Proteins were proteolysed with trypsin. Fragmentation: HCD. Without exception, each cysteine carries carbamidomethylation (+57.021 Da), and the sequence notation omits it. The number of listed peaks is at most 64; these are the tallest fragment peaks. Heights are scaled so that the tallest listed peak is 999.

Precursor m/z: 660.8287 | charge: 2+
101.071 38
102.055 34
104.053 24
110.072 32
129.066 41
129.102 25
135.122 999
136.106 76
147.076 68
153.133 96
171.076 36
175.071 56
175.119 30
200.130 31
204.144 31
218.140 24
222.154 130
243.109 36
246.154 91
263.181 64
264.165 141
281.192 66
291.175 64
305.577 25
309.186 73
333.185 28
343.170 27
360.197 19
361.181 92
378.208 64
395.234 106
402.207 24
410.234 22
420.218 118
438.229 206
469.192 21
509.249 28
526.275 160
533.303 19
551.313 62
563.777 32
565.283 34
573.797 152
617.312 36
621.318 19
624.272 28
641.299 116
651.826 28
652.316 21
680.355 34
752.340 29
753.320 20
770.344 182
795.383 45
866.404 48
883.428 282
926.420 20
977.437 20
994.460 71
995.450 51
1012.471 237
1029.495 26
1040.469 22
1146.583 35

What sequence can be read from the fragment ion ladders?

The precursor at m/z 660.8287, charge 2+, has a neutral mass of 1319.643 Da.

The y ions, taken from the C-terminus, build up from water plus a proton (19.018):
y1 153.133: +134.115 = K(+6.02)
y2 281.192: +128.059 = Q
y3 395.234: +114.042 = N
y4 526.275: +131.041 = M
y5 641.299: +115.024 = D
y6 770.344: +129.045 = E
y7 883.428: +113.084 = L/I
y8 1012.471: +129.043 = E
y9 1146.583: +134.112 = K(+6.02)
Remaining mass between the last y ion and MH+: 174.07 = a mass that would fit S + S

b ions: N-terminus first, starting mass one proton (1.007):
b2 175.071: +174.064 = a mass that would fit S + S
b3 309.186: +134.115 = K(+6.02)
b4 438.229: +129.043 = E
b5 551.313: +113.084 = L/I
b6 680.355: +129.042 = E
b7 795.383: +115.028 = D
b8 926.420: +131.037 = M
b9 1040.469: +114.049 = N
Taking water and the last b ion from MH+ leaves 262.17 = a gap, not read here

Putting the steps together: [174.064 Da]K(+6)ELEDMNQK(+6). This is not a full sequence. Each L may be isoleucine.

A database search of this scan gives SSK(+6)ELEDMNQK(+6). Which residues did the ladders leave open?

174.064: SS, 174.064 by calculation
Peptide mass: 1319.643 Da (calculated).

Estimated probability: 99%
Peaks accounted for: 101.07: immonium Q; 102.06: immonium E; 104.05: immonium M; 135.12: y1-H2O; 136.11: y1-NH3; 147.08: a2; 153.13: y1; 175.07: b2; 204.14: SK(+6)-H2O internal; 222.15: SK(+6) internal; 243.11: NQ internal; 263.18: y2-H2O; 264.17: y2-NH3; 281.19: y2; 291.18: b3-H2O; 309.19: b3; 378.21: y3-NH3; 395.23: y3; 410.23: a4; 420.22: b4-H2O; 438.23: b4; 509.25: y4-NH3; 526.28: y4; 533.30: b5-H2O; 551.31: b5; 565.28: y9-NH3++; 573.80: y9++; 617.31: y10++; 624.27: y5-NH3; 641.30: y5; 651.83: parent-H2O++; 652.32: parent-NH3++; 680.36: b6; 752.34: y6-H2O; 753.32: y6-NH3; 770.34: y6; 795.38: b7; 866.40: y7-NH3; 883.43: y7; 926.42: b8; 994.46: y8-H2O; 995.45: y8-NH3; 1012.47: y8; 1040.47: b9; 1146.58: y9